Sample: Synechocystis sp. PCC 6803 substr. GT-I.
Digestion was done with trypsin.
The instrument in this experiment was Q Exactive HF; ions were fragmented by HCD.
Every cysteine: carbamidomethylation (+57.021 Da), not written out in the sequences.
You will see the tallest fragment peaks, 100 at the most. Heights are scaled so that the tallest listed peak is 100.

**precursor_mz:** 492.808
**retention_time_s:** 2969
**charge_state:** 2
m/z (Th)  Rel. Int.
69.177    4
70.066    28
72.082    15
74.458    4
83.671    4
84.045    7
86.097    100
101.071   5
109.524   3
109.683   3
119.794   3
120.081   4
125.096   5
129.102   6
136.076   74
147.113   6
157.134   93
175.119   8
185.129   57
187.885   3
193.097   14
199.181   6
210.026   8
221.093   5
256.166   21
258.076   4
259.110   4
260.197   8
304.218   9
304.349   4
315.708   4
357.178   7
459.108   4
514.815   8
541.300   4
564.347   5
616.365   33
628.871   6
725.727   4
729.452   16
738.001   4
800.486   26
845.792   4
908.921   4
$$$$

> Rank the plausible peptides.
ALAILQDLK (99%)

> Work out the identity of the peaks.
84.045	imm(Q-NH3)
86.097	imm(L/I)
101.071	imm(Q)
129.102	y1-H2O
147.113	y1
157.134	a2
185.129	b2
256.166	b3
260.197	y2
357.178	internal LQD
616.365	y5
729.452	y6
800.486	y7

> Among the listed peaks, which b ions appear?
b2 and b3.

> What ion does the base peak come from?
m/z 86.097 is identified as imm(L/I), representing the immonium ion of leucine or isoleucine.

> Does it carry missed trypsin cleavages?
No site was missed.

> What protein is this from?
Slr1102 protein (slr1102, P72746), residues 740 to 748.